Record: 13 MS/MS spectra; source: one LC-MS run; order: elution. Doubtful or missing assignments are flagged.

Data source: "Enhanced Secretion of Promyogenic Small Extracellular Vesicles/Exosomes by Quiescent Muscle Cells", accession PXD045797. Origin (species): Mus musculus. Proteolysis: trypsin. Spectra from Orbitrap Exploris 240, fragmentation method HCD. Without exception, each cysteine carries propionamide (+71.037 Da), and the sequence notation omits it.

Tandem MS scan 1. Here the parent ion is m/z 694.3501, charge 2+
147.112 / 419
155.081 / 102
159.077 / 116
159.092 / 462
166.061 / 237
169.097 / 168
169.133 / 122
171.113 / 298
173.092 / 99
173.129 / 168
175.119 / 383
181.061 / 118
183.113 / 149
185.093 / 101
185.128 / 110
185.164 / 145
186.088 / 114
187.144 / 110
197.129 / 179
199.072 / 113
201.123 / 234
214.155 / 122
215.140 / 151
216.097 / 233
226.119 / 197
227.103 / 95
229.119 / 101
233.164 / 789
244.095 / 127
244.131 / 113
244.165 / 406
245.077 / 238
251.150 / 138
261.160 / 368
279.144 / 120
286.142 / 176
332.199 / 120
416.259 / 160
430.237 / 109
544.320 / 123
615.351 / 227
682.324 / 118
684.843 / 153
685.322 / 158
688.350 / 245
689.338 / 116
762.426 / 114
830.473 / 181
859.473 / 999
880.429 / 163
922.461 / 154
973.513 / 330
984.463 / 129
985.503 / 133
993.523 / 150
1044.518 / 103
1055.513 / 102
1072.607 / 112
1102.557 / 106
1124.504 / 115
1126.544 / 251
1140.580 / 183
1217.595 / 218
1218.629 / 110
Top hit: VADENPFAQGALR [0.99]
Formula: C60H94N18O20
Calculated mass: 1386.6892 Da
Precursor error: -2.5 ppm
Share of listed intensity explained: 26%
Fragment assignments: {"175.12": "y1", "416.26": "y4", "544.32": "y5", "615.35": "y6", "762.43": "y7", "859.47": "y8", "430.24": "y8^2", "973.51": "y9", "1102.56": "y10", "1217.60": "y11", "171.11": "b2", "286.14": "b3"}

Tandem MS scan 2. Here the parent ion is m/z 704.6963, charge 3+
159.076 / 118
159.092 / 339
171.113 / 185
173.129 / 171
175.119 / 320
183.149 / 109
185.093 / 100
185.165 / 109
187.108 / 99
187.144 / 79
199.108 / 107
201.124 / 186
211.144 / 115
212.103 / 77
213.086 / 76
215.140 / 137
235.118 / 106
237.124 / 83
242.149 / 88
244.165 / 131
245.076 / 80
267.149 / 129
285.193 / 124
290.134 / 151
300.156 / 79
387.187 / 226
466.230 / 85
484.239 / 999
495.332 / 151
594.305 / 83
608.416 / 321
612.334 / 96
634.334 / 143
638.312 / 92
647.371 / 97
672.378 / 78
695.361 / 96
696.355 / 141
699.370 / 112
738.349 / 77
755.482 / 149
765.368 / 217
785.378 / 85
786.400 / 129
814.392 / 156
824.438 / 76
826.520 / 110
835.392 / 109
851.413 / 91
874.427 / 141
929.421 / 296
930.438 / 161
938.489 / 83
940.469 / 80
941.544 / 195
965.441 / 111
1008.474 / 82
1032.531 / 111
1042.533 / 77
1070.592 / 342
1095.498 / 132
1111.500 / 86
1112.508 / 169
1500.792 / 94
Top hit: KGVPIIFADELDDSKPPPSS [0.99]
Formula: C95H150N22O32
Calculated mass: 2111.0787 Da
Precursor error: -5.5 ppm
Share of listed intensity explained: 37%
Fragment assignments: {"290.13": "y3", "387.19": "y4", "484.24": "y5", "612.33": "y6", "699.37": "y7", "814.39": "y8", "929.42": "y9", "285.19": "b3", "495.33": "b5", "608.42": "b6", "755.48": "b7", "826.52": "b8", "941.54": "b9", "1070.59": "b10", "466.23": "y5-18"}

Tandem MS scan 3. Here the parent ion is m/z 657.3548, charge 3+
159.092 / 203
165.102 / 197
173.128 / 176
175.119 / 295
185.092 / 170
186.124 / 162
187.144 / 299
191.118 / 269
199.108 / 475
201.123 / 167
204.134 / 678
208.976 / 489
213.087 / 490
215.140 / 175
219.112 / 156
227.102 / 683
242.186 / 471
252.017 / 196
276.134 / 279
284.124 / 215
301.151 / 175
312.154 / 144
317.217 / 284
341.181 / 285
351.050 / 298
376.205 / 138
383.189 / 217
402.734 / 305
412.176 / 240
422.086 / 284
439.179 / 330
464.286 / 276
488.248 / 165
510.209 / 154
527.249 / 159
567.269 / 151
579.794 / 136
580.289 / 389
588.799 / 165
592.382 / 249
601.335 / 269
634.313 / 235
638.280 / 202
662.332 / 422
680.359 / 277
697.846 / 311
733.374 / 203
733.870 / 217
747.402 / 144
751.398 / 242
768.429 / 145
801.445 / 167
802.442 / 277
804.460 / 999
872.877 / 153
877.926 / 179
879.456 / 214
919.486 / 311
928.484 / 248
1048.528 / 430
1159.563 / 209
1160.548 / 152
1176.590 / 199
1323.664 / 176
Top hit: IVLHGRDEQAPHREGPR with an M+3 precursor [0.50]
Fragment assignments: {"175.12": "y1", "165.10": "y3^2", "751.40": "y6", "376.21": "y6^2", "919.49": "y8", "1176.59": "y10", "588.80": "y10^2", "1159.56": "y10-17", "579.79": "y10-18^2", "580.29": "y10-17^2"}

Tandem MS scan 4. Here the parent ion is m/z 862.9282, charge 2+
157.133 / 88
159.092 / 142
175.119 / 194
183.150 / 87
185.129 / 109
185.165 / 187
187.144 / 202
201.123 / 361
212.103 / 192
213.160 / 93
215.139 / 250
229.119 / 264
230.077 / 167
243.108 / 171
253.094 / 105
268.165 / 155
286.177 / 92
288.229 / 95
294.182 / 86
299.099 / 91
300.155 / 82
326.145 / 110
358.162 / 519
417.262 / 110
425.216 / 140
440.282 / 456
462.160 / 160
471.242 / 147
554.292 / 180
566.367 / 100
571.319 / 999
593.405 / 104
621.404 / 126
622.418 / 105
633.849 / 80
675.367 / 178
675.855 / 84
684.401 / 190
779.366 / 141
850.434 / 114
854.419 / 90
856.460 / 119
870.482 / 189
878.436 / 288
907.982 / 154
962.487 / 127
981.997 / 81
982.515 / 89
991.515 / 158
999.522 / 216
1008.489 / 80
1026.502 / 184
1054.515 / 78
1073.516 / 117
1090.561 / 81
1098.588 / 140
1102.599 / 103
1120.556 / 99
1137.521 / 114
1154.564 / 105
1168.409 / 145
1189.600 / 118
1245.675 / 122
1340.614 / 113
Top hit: DLELVQGFM(ox)PHFFK with an M+1 precursor [0.99]
Formula: C82H118N18O21S
Calculated mass: 1722.8440 Da
Share of listed intensity explained: 20%
Fragment assignments: {"294.18": "y2", "675.37": "y5", "1026.50": "y8", "1154.56": "y9", "229.12": "b2", "358.16": "b3", "471.24": "b4", "962.49": "y8-64", "1137.52": "y9-17", "201.12": "a2"}

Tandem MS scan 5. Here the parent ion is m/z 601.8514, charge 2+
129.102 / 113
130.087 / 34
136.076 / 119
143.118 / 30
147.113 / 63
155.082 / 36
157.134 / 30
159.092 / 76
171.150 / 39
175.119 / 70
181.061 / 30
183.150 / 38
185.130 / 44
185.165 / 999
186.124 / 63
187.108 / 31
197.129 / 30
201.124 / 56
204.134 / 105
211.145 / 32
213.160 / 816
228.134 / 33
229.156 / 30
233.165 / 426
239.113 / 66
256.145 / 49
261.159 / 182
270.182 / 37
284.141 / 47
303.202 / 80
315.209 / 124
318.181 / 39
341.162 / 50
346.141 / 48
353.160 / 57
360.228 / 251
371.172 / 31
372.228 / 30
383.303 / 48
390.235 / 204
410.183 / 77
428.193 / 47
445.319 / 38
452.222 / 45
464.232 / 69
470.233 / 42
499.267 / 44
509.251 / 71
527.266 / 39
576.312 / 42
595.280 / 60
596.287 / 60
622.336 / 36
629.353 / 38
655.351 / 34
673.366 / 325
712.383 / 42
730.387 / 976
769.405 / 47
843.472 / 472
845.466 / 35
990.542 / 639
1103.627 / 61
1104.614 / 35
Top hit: VLFLGPWSVGK [0.99]
Formula: C60H91N13O13
Calculated mass: 1201.6859 Da
Precursor error: +1.9 ppm
Share of listed intensity explained: 80%
Fragment assignments: {"147.11": "y1", "204.13": "y2", "303.20": "y3", "390.24": "y4", "576.31": "y5", "673.37": "y6", "730.39": "y7", "843.47": "y8", "990.54": "y9", "1103.63": "y10", "213.16": "b2", "360.23": "b3", "129.10": "y1-18", "130.09": "y1-17", "186.12": "y2-18", "187.11": "y2-17", "372.23": "y4-18", "655.35": "y6-18", "712.38": "y7-18", "185.17": "a2", "155.08": "int(GP)", "233.17": "int(LF-28)", "256.15": "int(PW-28)", "261.16": "int(LF)", "284.14": "int(PW)", "318.18": "int(FLG)", "341.16": "int(GPW)", "353.16": "int(PWS-18)", "371.17": "int(PWS)", "428.19": "int(GPWS)", "159.09": "imm. W"}

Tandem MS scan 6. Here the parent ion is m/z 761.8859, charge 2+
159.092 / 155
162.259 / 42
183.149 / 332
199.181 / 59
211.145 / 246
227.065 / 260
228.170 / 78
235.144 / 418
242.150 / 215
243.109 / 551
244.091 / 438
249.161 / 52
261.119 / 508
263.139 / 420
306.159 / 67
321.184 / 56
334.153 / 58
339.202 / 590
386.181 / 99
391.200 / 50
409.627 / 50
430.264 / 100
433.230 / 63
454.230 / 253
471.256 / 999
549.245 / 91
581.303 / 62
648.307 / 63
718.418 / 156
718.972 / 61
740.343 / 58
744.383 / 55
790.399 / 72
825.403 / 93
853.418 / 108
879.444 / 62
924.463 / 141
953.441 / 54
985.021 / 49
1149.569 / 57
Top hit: VYIGSFWAQPLQN [0.99]
Formula: C73H103N17O19
Calculated mass: 1521.7616 Da
Precursor error: -2.9 ppm
Share of listed intensity explained: 77%
Fragment assignments: {"261.12": "y2", "471.26": "y4", "263.14": "b2", "853.42": "b7", "924.46": "b8", "1149.57": "b10", "243.11": "y2-18", "244.09": "y2-17", "454.23": "y4-17", "235.14": "a2", "183.15": "int(PL-28)", "211.15": "int(PL)", "242.15": "int(LQ)", "306.16": "int(FW-28)", "334.15": "int(FW)", "339.20": "int(QPL)", "386.18": "int(WAQ)", "159.09": "imm. W"}

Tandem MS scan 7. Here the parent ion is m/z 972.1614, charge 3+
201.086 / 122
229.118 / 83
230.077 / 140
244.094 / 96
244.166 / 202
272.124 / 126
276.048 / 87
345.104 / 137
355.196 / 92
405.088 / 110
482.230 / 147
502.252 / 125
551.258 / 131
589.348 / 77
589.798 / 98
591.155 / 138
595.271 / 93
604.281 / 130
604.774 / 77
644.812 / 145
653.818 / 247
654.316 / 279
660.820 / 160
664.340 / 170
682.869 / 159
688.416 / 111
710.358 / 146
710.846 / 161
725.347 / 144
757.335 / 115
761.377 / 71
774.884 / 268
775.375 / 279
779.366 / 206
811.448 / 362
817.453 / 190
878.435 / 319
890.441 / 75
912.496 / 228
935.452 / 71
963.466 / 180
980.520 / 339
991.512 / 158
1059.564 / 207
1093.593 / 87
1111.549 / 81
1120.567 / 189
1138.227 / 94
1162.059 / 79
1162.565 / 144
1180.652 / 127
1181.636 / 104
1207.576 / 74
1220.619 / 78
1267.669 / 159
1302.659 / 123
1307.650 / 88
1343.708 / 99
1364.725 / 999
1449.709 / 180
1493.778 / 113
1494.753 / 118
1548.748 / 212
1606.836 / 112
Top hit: VPGSENELHLTELEPSSLYEVLMVAR with an M+2 precursor [0.90]
Formula: C128H206N32O43S
Calculated mass: 2911.4637 Da
Share of listed intensity explained: 43%
Fragment assignments: {"589.35": "y5", "688.42": "y6", "817.45": "y7", "980.52": "y8", "1093.59": "y9", "1180.65": "y10", "1267.67": "y11", "1364.73": "y12", "682.87": "y12^2", "1493.78": "y13", "1606.84": "y14", "963.47": "b9", "482.23": "b9^2", "653.82": "b12^2", "710.36": "b13^2", "1548.75": "b14", "774.88": "b14^2", "1162.57": "b21^2", "644.81": "b12-18^2", "935.45": "a9", "272.12": "int(PSS)", "654.32": "b12^2 13C"}

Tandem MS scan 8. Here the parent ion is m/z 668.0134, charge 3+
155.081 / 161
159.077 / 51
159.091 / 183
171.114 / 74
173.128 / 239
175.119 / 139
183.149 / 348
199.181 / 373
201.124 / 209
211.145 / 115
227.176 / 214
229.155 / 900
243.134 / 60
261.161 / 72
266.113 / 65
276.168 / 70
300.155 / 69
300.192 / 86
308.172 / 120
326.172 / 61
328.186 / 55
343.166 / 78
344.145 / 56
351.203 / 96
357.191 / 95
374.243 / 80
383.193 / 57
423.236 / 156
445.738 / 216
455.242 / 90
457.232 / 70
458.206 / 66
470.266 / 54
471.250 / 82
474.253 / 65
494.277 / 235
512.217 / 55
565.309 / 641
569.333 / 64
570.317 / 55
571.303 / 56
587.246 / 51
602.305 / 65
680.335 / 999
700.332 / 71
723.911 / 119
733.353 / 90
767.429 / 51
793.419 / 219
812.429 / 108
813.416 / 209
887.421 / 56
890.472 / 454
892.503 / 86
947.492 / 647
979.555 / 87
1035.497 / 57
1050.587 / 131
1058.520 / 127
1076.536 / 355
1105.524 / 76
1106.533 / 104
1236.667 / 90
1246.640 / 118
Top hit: LIQ(deam)DVWGIEGPIDAAFTR [0.85]; else LIQDVWGIEGPIDAAFTR with an M+1 precursor [0.05]
Formula: C92H140N22O28
Calculated mass: 2001.0207 Da
Precursor error: -1.2 ppm
Share of listed intensity explained: 65%
Fragment assignments (best match): {"175.12": "y1", "276.17": "y2", "423.24": "y3", "494.28": "y4", "565.31": "y5", "680.34": "y6", "793.42": "y7", "890.47": "y8", "445.74": "y8^2", "947.49": "y9", "474.25": "y9^2", "1076.54": "y10", "1246.64": "y12", "227.18": "b2", "471.25": "b4", "570.32": "b5", "813.42": "b7", "1058.52": "y10-18", "199.18": "a2", "155.08": "int(GP)", "171.11": "int(GI)", "183.15": "int(PI-28)", "211.15": "int(PI)", "243.13": "int(IQ(deam))", "300.16": "int(GIE)", "326.17": "int(PID)", "344.15": "int(Q(deam)DV)", "357.19": "int(WGI)", "383.19": "int(GPID)", "457.23": "int(IQ(deam)DV)", "458.21": "int(DVWG)", "159.09": "imm. W"}

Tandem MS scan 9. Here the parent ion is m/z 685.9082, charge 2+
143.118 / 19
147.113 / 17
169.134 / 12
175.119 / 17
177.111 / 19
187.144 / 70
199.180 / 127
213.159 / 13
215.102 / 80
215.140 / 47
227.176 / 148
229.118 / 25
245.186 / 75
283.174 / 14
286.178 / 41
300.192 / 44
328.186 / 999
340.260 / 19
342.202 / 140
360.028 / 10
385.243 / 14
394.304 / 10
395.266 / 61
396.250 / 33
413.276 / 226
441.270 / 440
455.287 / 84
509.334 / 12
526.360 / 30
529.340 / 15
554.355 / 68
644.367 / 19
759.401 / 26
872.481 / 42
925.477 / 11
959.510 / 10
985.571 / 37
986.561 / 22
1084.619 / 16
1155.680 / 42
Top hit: TIAVLLDDILQR with an M+1 precursor [0.90]
Formula: C61H108N16O19
Calculated mass: 1368.7977 Da
Share of listed intensity explained: 12%
Fragment assignments: {"175.12": "y1", "529.34": "y4", "644.37": "y5", "759.40": "y6", "872.48": "y7", "985.57": "y8", "1084.62": "y9", "1155.68": "y10", "215.14": "b2", "286.18": "b3", "385.24": "b4", "187.14": "a2"}

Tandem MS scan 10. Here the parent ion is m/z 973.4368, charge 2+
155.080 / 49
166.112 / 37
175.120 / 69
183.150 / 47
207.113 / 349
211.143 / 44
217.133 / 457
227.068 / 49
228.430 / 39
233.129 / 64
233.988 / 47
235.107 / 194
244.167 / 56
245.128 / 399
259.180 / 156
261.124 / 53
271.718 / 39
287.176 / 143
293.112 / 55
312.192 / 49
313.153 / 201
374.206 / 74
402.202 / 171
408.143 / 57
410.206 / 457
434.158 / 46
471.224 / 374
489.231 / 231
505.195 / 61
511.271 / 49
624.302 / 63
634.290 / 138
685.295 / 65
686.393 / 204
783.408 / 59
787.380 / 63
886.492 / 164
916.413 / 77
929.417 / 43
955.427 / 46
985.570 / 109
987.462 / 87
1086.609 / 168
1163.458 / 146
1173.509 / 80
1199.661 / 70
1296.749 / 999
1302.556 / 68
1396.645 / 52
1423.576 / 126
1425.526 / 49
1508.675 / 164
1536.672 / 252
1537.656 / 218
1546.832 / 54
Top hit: AYEDAAEEFHPYIPFF [0.85]
Formula: C95H120N18O27
Calculated mass: 1944.8570 Da
Precursor error: +1.0 ppm
Share of listed intensity explained: 27%
Fragment assignments: {"313.15": "y2", "410.21": "y3", "783.41": "y6", "1396.65": "y11", "235.11": "b2", "1163.46": "b10", "1423.58": "b12", "1536.67": "b13", "207.11": "a2", "1508.68": "a13", "374.21": "int(PYI)"}

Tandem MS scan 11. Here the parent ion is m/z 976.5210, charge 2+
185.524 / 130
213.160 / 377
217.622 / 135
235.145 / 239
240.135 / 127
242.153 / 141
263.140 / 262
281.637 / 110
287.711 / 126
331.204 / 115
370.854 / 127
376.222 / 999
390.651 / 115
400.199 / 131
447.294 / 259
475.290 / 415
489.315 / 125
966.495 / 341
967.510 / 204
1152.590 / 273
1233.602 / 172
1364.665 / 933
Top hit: LVYVLPDWPQDLLHML [0.99]
Formula: C94H142N20O23S
Calculated mass: 1951.0277 Da
Precursor error: -0.2 ppm
Share of listed intensity explained: 72%
Fragment assignments: {"263.14": "y2", "400.20": "y3", "966.50": "y8", "1152.59": "y9", "1364.67": "y11", "213.16": "b2", "376.22": "b3", "475.29": "b4", "447.29": "a4", "967.51": "parent-18^2"}

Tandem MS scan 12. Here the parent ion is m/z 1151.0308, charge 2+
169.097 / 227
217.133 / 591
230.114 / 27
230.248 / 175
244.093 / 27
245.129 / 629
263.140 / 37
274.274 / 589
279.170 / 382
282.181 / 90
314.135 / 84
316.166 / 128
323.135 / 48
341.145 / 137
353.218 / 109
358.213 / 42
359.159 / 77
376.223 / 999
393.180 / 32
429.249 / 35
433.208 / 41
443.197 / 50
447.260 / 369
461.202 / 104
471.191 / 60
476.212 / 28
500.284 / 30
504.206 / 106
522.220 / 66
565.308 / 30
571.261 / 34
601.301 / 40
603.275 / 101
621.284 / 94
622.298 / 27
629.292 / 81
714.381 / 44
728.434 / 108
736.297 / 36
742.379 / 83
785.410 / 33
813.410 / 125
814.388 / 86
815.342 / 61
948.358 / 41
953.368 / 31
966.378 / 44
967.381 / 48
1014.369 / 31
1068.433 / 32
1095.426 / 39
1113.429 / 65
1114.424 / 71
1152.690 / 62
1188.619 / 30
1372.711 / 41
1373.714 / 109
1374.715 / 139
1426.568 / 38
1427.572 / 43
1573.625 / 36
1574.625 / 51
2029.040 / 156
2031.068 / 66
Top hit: ETQYVDDDFPTDFPAIAPFL [0.99]
Formula: C108H149N21O35
Calculated mass: 2300.0525 Da
Precursor error: -2.4 ppm
Share of listed intensity explained: 49%
Fragment assignments: {"279.17": "y2", "376.22": "y3", "447.26": "y4", "728.43": "y7", "1188.62": "y11", "359.16": "b3", "522.22": "b4", "621.28": "b5", "966.38": "b8", "1113.43": "b9", "1426.57": "b12", "1573.63": "b13", "358.21": "y3-18", "429.25": "y4-18", "341.15": "b3-18", "504.21": "b4-18", "603.28": "b5-18", "948.36": "b8-18", "1095.43": "b9-18", "282.18": "int(PAI)", "314.14": "int(PTD)", "316.17": "int(FPA)", "353.22": "int(PAIA)", "393.18": "int(TQY)", "461.20": "int(DFPT)", "629.29": "int(PTDFPA)", "967.38": "b8 13C", "1114.42": "b9 13C", "1427.57": "b12 13C", "1574.63": "b13 13C"}

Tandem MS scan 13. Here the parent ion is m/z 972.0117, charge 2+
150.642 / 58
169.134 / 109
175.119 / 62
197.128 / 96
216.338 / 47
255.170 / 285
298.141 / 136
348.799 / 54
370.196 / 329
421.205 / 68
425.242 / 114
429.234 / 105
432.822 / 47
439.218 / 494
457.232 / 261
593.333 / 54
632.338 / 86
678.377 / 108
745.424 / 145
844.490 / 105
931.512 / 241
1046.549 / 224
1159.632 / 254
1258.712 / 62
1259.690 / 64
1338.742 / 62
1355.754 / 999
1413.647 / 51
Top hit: (fo)-ILDSMPVLDSVLNETLR [0.85]
Formula: C84H143N21O29S
Calculated mass: 1942.0081 Da
Precursor error: +0.4 ppm
Share of listed intensity explained: 88%
Fragment assignments: {"175.12": "y1", "632.34": "y5", "745.42": "y6", "844.49": "y7", "931.51": "y8", "1046.55": "y9", "1159.63": "y10", "1258.71": "y11", "1355.75": "y12", "678.38": "y12^2", "255.17": "b2", "370.20": "b3", "457.23": "b4", "1338.74": "y12-17", "439.22": "b4-18", "429.23": "a4", "169.13": "int(PV-28)", "197.13": "int(PV)", "425.24": "int(PVLD)"}